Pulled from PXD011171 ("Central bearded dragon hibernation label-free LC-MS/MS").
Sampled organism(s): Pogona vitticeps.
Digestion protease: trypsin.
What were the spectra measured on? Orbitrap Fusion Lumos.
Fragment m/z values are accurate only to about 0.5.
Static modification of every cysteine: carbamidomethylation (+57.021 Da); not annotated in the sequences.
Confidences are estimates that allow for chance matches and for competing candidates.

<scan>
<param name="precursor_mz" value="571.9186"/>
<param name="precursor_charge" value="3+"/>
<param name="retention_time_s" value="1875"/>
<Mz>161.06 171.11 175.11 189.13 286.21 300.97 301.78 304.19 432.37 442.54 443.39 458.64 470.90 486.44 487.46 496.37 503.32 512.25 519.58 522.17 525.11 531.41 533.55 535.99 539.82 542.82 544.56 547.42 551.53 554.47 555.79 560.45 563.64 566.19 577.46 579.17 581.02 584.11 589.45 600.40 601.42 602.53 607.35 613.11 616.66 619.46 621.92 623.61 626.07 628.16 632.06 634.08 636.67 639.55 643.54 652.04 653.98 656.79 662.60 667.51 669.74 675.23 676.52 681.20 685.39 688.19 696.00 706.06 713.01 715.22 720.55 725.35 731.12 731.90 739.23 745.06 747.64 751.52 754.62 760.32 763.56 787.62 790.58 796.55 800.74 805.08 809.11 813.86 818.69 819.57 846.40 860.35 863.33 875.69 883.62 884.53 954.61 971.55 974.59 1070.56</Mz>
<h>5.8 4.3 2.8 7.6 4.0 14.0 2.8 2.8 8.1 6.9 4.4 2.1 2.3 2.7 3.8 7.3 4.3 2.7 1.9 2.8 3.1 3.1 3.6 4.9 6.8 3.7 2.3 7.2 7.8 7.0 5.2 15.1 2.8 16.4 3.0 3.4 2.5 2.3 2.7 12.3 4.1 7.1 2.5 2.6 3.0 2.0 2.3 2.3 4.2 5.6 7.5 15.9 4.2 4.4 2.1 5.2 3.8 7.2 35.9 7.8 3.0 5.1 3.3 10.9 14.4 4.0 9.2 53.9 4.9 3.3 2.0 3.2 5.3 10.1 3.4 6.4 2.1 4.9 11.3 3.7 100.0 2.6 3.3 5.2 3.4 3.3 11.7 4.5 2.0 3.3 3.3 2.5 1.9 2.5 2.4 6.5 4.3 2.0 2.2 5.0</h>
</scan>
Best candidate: STDSGFQQGGSDSRER
Estimated confidence: 0.99
Next best: none
Modified residues: none; Theoretical neutral mass: 1712.7350 Da; Mass error: -0.6 ppm; Intensity explained: 40%; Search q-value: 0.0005
Identified fragments: b(2) (189.13), y(8) 2+ (432.37), y(4) (547.42), y(10) 2+ (560.45), parent-H2O 3+ (566.19), y(11) 2+ (634.08), y(12) 2+ or y(5) (662.60), y(13) 2+ or b(14) 2+ (706.06), y(14)-H2O 2+ (754.62), y(14) 2+ (763.56)